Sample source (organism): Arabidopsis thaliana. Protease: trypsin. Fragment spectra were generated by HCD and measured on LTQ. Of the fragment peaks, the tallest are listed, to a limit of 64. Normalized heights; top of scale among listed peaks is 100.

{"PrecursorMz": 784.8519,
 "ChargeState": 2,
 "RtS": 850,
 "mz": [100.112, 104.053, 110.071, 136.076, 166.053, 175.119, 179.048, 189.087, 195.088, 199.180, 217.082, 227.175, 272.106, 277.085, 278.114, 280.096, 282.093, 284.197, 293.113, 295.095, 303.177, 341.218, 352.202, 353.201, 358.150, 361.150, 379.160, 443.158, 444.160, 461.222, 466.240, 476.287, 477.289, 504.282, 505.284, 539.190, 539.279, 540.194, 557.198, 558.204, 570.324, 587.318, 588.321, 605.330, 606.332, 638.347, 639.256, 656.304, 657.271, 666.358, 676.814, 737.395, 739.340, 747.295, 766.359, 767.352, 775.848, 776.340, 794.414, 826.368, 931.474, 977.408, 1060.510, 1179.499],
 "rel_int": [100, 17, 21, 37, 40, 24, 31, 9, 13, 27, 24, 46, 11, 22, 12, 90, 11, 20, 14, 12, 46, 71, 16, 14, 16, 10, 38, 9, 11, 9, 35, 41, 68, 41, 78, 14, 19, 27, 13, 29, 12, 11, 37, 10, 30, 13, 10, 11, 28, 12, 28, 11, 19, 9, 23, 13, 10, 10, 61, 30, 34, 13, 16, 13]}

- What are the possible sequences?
  1. SEYEEHGASYIQR: 99%

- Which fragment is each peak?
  [(794.414, "y7"), (303.177, "y2"), (379.160, "int GASY"), (136.076, "imm(Y)"), (466.240, "y8^2"), (931.474, "y8"), (676.814, "y11^2"), (217.082, "b2"), (175.119, "y1"), (110.071, "imm(H)"), (1060.510, "y9"), (666.358, "y5"), (737.395, "y6"), (776.340, "prec-NH3^2"), (775.848, "prec-H2O^2"), (189.087, "a2")]

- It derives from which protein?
  Actin-related protein 4 (ARP4, Q84M92), residues 426 to 438 (other genes whose proteins hold it: 3).